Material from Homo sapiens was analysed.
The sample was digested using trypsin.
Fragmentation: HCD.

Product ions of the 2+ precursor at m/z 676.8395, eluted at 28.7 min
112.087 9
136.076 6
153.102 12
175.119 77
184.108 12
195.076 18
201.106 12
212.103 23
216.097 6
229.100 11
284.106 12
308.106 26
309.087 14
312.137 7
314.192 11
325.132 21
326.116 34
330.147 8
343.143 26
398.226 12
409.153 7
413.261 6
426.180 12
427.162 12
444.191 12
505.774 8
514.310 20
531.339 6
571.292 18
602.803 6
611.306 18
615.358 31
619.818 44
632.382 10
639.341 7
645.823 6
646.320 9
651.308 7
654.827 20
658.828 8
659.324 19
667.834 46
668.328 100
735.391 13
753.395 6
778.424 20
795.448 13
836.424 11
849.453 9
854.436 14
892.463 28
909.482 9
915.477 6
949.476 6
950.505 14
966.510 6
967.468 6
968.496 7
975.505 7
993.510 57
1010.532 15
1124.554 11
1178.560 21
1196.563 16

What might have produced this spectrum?
NPMTNYTTVRR - confident

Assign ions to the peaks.
y1+ (175.119), y4+ (531.339), y5+ (632.382), y6+ (795.448), y6++ (398.226), y7+ (909.482), y8+ (1010.532), y8++ (505.774), y9++ (571.292), y10++ (619.818), b2+ (212.103), b3+ (343.143), b4+ (444.191), b10+ (1178.560), y2-NH3+ (314.192), y3-NH3+ (413.261), y4-NH3+ (514.310), y5-NH3+ (615.358), y6-NH3+ (778.424), y7-NH3+ (892.463), y8-NH3+ (993.510), y9-NH3+ (1124.554), y10-NH3++ (611.306), b2-NH3+ (195.076), b3-H2O+ (325.132), b3-NH3+ (326.116), b4-H2O+ (426.180), b4-NH3+ (427.162), a2+ (184.108), precursor-H2O++ (667.834), precursor-NH3++ (668.328), PM-CO internal (201.106), TN internal (216.097), PM internal (229.100), PMT-H2O internal (312.137), PMT internal (330.147), imm R-NH3 (112.087), imm Y (136.076)